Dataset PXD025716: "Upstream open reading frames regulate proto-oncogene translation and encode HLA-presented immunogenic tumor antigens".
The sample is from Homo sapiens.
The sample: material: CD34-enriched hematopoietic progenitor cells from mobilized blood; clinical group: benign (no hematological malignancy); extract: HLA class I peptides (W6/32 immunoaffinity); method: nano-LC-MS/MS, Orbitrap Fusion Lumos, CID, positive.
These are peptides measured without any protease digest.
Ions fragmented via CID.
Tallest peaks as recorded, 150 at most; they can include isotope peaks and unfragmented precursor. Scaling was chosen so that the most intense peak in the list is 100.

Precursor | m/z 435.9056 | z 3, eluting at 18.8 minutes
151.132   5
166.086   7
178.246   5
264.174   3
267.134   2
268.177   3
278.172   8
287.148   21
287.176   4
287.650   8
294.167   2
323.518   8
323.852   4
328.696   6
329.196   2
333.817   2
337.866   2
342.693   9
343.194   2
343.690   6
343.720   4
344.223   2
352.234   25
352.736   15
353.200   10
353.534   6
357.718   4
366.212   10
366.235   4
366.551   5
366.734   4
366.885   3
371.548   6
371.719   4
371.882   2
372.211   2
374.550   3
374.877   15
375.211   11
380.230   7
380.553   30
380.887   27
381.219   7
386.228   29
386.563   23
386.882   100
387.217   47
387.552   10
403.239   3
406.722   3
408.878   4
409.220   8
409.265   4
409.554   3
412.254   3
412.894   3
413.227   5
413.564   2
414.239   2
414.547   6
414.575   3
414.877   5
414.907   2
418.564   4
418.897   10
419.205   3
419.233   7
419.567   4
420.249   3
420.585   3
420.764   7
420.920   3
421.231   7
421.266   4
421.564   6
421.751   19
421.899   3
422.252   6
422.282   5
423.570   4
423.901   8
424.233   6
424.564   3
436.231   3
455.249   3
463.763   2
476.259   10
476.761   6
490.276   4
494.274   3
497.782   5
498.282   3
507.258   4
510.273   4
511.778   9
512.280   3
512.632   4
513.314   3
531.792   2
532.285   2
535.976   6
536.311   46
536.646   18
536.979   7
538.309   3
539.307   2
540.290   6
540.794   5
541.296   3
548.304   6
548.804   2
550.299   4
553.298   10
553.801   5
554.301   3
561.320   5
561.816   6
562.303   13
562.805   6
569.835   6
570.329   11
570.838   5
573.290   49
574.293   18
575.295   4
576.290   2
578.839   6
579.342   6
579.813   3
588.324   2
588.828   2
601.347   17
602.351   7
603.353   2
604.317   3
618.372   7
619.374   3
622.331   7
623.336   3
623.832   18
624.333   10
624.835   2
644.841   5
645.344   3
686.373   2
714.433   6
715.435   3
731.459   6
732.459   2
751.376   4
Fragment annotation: 166.086 (y1), 267.134 (y2), 494.274 (y4), 622.331 (y5), 751.376 (y6), 278.172 (b4^2), 342.693 (b5^2), 406.722 (b6^2), 476.259 (y4-H2O), 604.317 (y5-H2O), 409.265 (b3-NH3), 538.309 (b4-NH3), 511.778 (b8-NH3^2), 561.816 (b9-H2O^2), 562.303 (b9-NH3^2), 343.194 (b5^2 13C), 512.280 (b8-NH3^2 13C), 539.307 (b4-NH3 13C), 562.805 (b9-NH3^2 13C), 623.336 (y5 13C)
Peptide call: RRLEEQRATF
Probability: 0.90
Lower-ranked matches: none found
Modified residues: none; Elemental formula: C55H92N20O17; Monoisotopic mass: 1304.6949 Da; Precursor error: +0.0 ppm; Bonds covered: 5 of 9; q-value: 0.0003; Species: Homo sapiens; Order not fixed by the main ion series: R1-E4, R7-A8
Probable co-eluting peptide: KRLGYIHRNF [z=3] - 436.231 (y3), 573.290 (y4), 618.372 (b5), 686.373 (y5), 731.459 (b6)